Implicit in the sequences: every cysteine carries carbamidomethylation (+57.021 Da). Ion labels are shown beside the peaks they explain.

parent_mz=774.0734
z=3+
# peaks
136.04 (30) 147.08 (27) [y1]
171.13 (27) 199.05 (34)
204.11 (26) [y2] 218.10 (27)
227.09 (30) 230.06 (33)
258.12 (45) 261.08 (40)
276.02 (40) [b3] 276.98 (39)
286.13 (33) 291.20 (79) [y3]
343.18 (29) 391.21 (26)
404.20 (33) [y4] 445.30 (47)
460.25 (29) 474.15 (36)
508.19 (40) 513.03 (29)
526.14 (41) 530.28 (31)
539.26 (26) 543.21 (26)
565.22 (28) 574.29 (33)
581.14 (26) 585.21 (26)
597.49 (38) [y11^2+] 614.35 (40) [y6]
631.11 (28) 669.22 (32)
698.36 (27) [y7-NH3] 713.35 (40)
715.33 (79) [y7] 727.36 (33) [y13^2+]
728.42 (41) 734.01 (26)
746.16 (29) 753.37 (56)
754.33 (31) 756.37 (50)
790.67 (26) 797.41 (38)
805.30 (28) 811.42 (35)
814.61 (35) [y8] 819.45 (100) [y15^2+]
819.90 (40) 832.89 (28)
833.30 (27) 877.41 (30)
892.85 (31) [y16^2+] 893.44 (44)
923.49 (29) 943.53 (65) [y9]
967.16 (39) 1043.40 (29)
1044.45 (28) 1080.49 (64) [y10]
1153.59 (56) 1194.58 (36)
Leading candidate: GSMIM(+15.99)FPSFILHEVTPIISGK
Posterior probability: 99%
Theoretical neutral mass: 2319.2007 Da; Intensity explained: 30%; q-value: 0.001

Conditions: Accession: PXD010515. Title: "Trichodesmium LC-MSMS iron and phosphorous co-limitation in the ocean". The sample was prepared from Trichodesmium erythraeum IMS101. Sample details: strain: IMS101. Digested with trypsin. Spectra from Orbitrap Fusion. Fragments were measured at unit resolution, so match them within 0.5 m/z.